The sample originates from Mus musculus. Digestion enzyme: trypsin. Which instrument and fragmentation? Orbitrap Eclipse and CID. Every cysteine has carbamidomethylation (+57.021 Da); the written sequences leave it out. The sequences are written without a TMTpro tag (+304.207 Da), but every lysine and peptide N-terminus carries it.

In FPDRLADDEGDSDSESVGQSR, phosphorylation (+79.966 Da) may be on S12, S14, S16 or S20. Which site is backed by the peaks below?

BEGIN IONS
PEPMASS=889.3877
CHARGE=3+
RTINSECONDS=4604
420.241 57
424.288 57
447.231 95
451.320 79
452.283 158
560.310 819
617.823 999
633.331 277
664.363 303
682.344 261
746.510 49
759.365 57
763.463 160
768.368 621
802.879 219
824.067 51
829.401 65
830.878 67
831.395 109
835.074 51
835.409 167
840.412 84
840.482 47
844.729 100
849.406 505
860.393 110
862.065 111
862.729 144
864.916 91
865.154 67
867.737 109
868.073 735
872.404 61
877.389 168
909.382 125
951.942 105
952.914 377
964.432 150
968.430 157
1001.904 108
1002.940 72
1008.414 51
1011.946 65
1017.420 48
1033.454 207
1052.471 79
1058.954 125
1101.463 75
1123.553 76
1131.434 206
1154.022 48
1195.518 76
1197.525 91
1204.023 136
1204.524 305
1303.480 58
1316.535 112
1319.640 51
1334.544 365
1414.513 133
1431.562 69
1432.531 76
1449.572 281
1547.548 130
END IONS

Placement on S12 fits y8 at 849.406, b13^2+ at 909.382 and y9 at 964.432; placement on S14 does not. Judged by y6 at 633.331, y8 at 849.406 and y9 at 964.432, the fit is to S12 and not to S16. With the modification on S12 there is a fit to y6 at 633.331, y8 at 849.406 and y9 at 964.432; with it on S20 there is not. The site is S12: FPDRLADDEGDS(ph)DSESVGQSR.

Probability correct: 99%
Fragment assignments:
m/z 424.288: a1
m/z 447.231: y4
m/z 452.283: b1
m/z 560.310: b7^2+
m/z 617.823: b8^2+
m/z 633.331: y6
m/z 664.363: b3
m/z 682.344: b9^2+
m/z 759.365: b11-H2O^2+
m/z 768.368: b11^2+
m/z 802.879: b12-H3PO4^2+
m/z 831.395: y8-H2O
m/z 849.406: y8
m/z 860.393: b13-H3PO4^2+
m/z 909.382: b13^2+
m/z 964.432: y9
m/z 968.430: b15-H3PO4^2+
m/z 1001.904: y18^2+
m/z 1008.414: b15-H2O^2+
m/z 1011.946: b16-H3PO4^2+
m/z 1017.420: b15^2+
m/z 1033.454: y10-H3PO4
m/z 1058.954: y20-H3PO4^2+
m/z 1101.463: b17-H2O^2+
m/z 1131.434: y10
m/z 1154.022: b19-H3PO4^2+
m/z 1303.480: y12
m/z 1334.544: y13-H3PO4
m/z 1414.513: y13-H2O
m/z 1432.531: y13
m/z 1449.572: y14-H3PO4
m/z 1547.548: y14